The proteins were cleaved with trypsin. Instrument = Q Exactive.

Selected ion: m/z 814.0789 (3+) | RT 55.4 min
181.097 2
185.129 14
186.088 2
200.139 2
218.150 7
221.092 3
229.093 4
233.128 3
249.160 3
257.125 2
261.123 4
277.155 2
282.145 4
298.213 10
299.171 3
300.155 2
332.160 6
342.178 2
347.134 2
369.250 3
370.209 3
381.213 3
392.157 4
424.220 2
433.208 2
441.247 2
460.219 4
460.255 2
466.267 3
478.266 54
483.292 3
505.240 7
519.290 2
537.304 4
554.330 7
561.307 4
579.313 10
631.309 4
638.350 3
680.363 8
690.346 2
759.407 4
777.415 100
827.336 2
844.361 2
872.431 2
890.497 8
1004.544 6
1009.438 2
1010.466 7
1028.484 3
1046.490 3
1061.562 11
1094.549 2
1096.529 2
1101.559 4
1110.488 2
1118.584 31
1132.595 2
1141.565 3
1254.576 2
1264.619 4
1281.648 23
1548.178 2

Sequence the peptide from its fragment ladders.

Precursor record: m/z 814.0789 | charge 3+ | neutral mass 2439.215 Da.

Beginning at water plus a proton (19.018), read the y ions from the C-terminus:
y2 218.150: +199.132 = a gap that may be A + K (this step gives no order)
y3 381.213: +163.063 = Y
y4 478.266: +97.053 = P
y5 579.313: +101.047 = T
y6 680.363: +101.050 = T
y7 777.415: +97.052 = P
y8 890.497: +113.082 = L/I
y9 1004.544: +114.047 = N
y10 1061.562: +57.018 = G
y11 1118.584: +57.022 = G
y12 1281.648: +163.064 = Y
Subtract the last y ion from the whole peptide (MH+): 1158.57 = a stretch of undetermined residues

Stepping through the b ions from the N-terminus, beginning from a proton (1.007):
b2 185.129: +184.122 = a gap that may be A + L/I (this step gives no order)
b3 298.213: +113.084 = L/I
b4 369.250: +71.037 = A
b5 483.292: +114.042 = N
b6 554.330: +71.038 = A
b ion 872.431: +318.101 = a stretch of undetermined residues
b ion 1046.490: +174.059 = a mass that would fit S + S

Between the cleavages of b 1046.490 and y 1281.648, by the precursor mass: 113.09 = L/I

What the steps support is <184.122>LANA<318.101><174.059>LYGGNLPTTPY<199.132>; they leave the rest open. Mass does not tell L from I, so L stands for either.

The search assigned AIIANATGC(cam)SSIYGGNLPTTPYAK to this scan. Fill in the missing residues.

The gap of 184.122 is AI, calculated 184.121.
The gap of 318.101 is TGC(cam), calculated 318.100.
The gap of 174.059 is SS, calculated 174.064.
The gap of 199.132 is AK, calculated 199.132.
Total: 2439.210 Da calculated, 2439.215 Da from the precursor.

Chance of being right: 0.99
Explained peaks:
y2 218.15
y3 381.21
y4 478.27
y5 579.31
y6 680.36
y7 777.42
y8 890.50
y9 1004.54
y10 1061.56
y11 1118.58
y12 1281.65
b2 185.13
b3 298.21
b4 369.25
b5 483.29
b6 554.33
b9 872.43
b11 1046.49
y2-H2O 200.14
y4-H2O 460.26
y5-H2O 561.31
y7-H2O 759.41
y11-NH3 1101.56
y12-NH3 1264.62
b5-NH3 466.27
b6-NH3 537.30
b7-NH3 638.35
b11-H2O 1028.48
b12-H2O 1141.57
int. AN 186.09
int. YG 221.09
int. GGN 229.09
int. PY-CO 233.13
int. IY-CO 249.16
int. ANA 257.13
int. PY 261.12
int. IY 277.16
int. PTT-H2O 282.15
int. IAN 299.17
int. PTT 300.16
int. PYA 332.16
int. GGNL 342.18
int. IANA 370.21
int. YGGN 392.16
int. TPYA 433.21
int. PTTPYA 631.31